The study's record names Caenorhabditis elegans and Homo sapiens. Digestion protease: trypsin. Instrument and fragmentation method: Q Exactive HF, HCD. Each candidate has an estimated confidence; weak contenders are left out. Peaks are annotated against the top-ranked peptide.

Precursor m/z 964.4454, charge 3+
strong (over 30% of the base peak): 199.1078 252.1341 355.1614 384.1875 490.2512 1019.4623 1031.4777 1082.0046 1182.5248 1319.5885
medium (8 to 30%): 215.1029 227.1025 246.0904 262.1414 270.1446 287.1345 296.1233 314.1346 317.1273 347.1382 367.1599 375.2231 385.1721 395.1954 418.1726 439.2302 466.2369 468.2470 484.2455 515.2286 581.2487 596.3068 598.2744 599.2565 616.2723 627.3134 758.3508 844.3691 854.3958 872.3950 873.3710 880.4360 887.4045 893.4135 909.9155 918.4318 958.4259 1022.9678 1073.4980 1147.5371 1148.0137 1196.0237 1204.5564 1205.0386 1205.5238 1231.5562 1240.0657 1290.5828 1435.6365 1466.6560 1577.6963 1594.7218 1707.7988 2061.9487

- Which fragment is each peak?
  y2 = 262.1414; y3 = 375.2231; y4 = 490.2512; y5 = 627.3134; y6 = 758.3508; y7 = 872.3950; y8 = 1019.4623; y9 = 1182.5248; y10 = 1319.5885; y11 = 1466.6560; y12 = 1594.7218; y13 = 1707.7988; y13 2+ = 854.3958; y14 2+ = 918.4318; y16 = 2061.9487; y16 2+ = 1031.4777; y17 2+ = 1082.0046; y18 2+ = 1147.5371; y19 2+ = 1204.5564; y20 2+ = 1240.0657; y21 2+ = 1290.5828; b2 = 215.1029; b5 = 484.2455; y12-NH3 = 1577.6963; y14-NH3 2+ = 909.9155; y16-NH3 2+ = 1022.9678; y17-NH3 2+ = 1073.4980; y19-NH3 2+ = 1196.0237; y20-NH3 2+ = 1231.5562; b4-H2O = 395.1954; b5-H2O = 466.2369; internal PT = 199.1078; internal PE = 227.1025; internal NM = 246.0904; internal PTA-H2O = 252.1341; internal PTA = 270.1446; internal TAN = 287.1345; internal DPT-H2O = 296.1233; internal DPT = 314.1346; internal ANM = 317.1273; internal NMT = 347.1382; internal PEQ = 355.1614; internal PTAN = 384.1875; internal DPTA = 385.1721; internal PEQL = 468.2470; internal PTANM = 515.2286; internal PEQLQ = 596.3068

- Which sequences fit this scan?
  1. VDPTANMTPEQLQFHYFNMHDLDK	99%

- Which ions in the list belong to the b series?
  b2 and b5.

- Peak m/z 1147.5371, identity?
  That's y18 2+ at m/z 1147.5371, in other words the last 18 residues (MTPEQLQFHYFNMHDLDK), charge 2+.

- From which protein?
  EF-hand domain-containing protein (CELE_F55A11.1, Q20796, Caenorhabditis elegans), residues 69 to 92.

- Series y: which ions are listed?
  y2, y3, y4, y5, y6, y7, y8, y9, y10, y11, y12, y13, y14, y16, y17, y18, y19, y20 and y21.